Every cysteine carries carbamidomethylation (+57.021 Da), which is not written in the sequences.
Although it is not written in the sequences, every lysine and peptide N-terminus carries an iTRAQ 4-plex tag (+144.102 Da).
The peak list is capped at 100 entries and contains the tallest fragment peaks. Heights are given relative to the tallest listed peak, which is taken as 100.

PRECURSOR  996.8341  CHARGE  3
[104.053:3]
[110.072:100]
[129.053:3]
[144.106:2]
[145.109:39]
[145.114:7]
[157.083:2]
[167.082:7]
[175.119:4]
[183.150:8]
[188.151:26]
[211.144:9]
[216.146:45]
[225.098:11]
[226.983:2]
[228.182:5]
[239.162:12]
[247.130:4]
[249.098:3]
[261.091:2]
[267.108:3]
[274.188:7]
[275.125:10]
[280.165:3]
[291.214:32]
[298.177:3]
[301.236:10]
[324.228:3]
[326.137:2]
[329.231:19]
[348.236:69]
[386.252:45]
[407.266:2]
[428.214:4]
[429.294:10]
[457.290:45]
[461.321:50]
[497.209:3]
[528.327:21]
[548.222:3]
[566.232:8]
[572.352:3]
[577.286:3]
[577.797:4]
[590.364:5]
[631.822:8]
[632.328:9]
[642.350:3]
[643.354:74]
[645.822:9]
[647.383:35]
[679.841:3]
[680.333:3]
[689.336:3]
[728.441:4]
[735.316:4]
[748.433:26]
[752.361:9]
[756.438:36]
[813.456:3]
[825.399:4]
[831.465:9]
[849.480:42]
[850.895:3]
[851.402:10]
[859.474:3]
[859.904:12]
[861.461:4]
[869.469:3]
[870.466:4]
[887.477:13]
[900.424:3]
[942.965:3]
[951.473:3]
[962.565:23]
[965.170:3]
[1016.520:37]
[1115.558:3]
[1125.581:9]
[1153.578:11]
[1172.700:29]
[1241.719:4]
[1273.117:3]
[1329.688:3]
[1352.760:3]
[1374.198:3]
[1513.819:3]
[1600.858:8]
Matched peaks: {"104.05": "imm(M)", "110.07": "imm(H)", "145.11": "cleaved tag", "183.15": "internal PL-CO", "188.15": "a1+", "211.14": "internal PL", "216.15": "b1+", "225.10": "internal HS", "247.13": "internal HH-CO", "249.10": "internal EH-H2O", "261.09": "internal ME", "267.11": "internal EH", "274.19": "y1-NH3+", "275.13": "internal HH", "291.21": "y1+", "301.24": "a2+", "324.23": "internal PLL", "329.23": "b2+", "348.24": "y2+", "386.25": "b3+", "429.29": "a4+", "457.29": "b4+", "461.32": "y3+", "528.33": "b5+", "572.35": "y4-H2O+", "590.36": "y4+", "643.35": "b6+", "645.82": "b11++", "647.38": "y5+", "680.33": "b12-H2O++", "689.34": "b12++", "728.44": "a7+", "748.43": "y6+", "752.36": "b14-H2O++", "756.44": "b7+", "825.40": "b15++", "831.47": "y7-H2O+", "849.48": "y7+", "859.90": "b16-H3PO4++", "869.47": "b8-H2O+", "887.48": "b8+", "962.57": "y8+", "1016.52": "b9+", "1125.58": "a10+", "1153.58": "b10+", "1172.70": "y10+", "1241.72": "y11-H3PO4+", "1600.86": "y15-H3PO4+"}
Suggested sequence: ALGAADLMEHHSGSQS(ph)PLLTTGELGK
Probability correct: 0.75
Close rivals: ALGAADLMEHHSGS(ph)QSPLLTTGELGK (prob. 0.15); ALGAADLMEHHS(ph)GSQSPLLTTGELGK (prob. 0.10)
Protein match: Mediator of RNA polymerase II transcription subunit 1 (Med1, Q925J9) | Taxon: Mus musculus | Observed mass: 2987.480 Da

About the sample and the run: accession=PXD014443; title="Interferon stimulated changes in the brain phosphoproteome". The sample derives from Mus musculus. Protein digestion was performed with trypsin. Acquired on Q Exactive.